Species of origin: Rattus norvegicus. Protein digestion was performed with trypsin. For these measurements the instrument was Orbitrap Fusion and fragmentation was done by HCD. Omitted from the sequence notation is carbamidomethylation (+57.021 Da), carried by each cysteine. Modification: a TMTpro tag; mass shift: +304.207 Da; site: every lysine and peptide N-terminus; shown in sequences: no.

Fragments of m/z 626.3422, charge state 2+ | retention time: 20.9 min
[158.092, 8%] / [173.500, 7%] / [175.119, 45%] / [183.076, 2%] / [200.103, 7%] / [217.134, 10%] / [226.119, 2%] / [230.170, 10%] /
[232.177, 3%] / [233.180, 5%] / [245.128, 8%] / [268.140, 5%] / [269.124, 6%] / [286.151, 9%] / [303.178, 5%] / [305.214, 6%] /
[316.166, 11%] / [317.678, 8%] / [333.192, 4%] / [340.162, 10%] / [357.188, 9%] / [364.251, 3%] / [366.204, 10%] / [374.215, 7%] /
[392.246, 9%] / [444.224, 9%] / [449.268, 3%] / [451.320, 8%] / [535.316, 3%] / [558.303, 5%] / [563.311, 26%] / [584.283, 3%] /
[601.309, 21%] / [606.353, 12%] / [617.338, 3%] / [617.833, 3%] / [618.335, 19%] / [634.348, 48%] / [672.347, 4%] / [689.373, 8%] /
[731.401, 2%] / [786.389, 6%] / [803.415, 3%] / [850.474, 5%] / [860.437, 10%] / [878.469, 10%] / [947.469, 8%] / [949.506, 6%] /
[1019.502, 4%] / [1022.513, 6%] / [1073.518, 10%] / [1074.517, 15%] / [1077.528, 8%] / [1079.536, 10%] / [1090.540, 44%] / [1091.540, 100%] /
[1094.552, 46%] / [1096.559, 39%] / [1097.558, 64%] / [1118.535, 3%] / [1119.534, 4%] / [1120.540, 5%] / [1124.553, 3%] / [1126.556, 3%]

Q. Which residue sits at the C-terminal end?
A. R (arginine).

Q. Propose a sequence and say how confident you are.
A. SGNAPFAQR (firm, 99%)

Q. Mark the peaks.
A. 634.35 [b4], 175.12 [y1], 563.31 [b3], 601.31 [y5-NH3], 618.34 [y5], 606.35 [a4], 316.17 [int(APF)], 860.44 [y8], 340.16 [int(GNAP)], 878.47 [b6], 286.15 [y2-NH3], 392.25 [b1], 357.19 [y3-NH3], 444.22 [int(PFAQ)], 689.37 [y6], 158.09 [y1-NH3], 374.22 [y3], 949.51 [b7], 786.39 [y7-NH3], 305.21 [tag ion], 303.18 [y2], 850.47 [a6], 672.35 [y6-NH3], 617.83 [p-NH3²⁺], 449.27 [b2], 617.34 [p-H2O²⁺], 803.42 [y7], 535.32 [a3], 364.25 [a1], 731.40 [b5]

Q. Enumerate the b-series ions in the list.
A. b1, b2, b3, b4, b5, b6 and b7.

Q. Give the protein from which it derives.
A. Cytochrome c oxidase assembly factor 3 (Coa3, A6HJA1), residues 14 to 22.

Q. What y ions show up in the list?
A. y1, y2, y3, y5, y6, y7 and y8.

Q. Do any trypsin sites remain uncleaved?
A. None.